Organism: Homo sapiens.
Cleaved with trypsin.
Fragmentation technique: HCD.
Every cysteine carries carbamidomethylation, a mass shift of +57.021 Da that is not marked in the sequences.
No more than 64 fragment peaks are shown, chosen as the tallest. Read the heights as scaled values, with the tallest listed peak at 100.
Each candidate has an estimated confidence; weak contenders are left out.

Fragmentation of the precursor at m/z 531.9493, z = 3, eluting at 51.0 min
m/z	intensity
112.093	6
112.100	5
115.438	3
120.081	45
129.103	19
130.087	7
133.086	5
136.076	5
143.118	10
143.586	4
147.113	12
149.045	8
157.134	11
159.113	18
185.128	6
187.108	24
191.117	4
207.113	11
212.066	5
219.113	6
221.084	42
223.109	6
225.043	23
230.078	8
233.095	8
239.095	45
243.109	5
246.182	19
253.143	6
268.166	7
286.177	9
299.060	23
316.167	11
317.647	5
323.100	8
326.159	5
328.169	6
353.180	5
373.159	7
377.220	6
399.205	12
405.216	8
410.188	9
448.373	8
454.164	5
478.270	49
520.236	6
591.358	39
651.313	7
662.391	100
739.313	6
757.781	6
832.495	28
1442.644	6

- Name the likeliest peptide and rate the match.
  VSFADNQGLALTMVK
How sure: 99%

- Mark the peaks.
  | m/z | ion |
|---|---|
| 147.11 | y1 +K |
| 246.18 | y2 +V |
| 377.22 | y3 +M |
| 478.27 | y4 +T |
| 591.36 | y5 +L |
| 662.39 | y6 +A |
| 832.50 | y8 +GL |
| 187.11 | b2 +VS |
| 405.22 | b4 +FA |
| 520.24 | b5 +D |
| 129.10 | y1-H2O |
| 130.09 | y1-NH3 |
| 316.17 | b3-H2O |
| 159.11 | a2 |
| 157.13 | internal LA-CO |
| 185.13 | internal LA |
| 191.12 | internal FA-CO |
| 219.11 | internal FA |
| 230.08 | internal DN |
| 233.10 | internal TM |
| 243.11 | internal NQ |
| 268.17 | internal ALT-H2O |
| 286.18 | internal ALT |
| 120.08 | immonium F |

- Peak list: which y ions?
  y1, y2, y3, y4, y5, y6 and y8.

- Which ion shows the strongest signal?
  The signal at m/z 662.391 is annotated y6: the last 6 residues (ALTMVK), charge 1+.

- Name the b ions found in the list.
  b2, b4 and b5.

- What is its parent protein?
  Protein phosphatase 1 regulatory subunit 3B (PPP1R3B, Q86XI6), residues 63 to 77.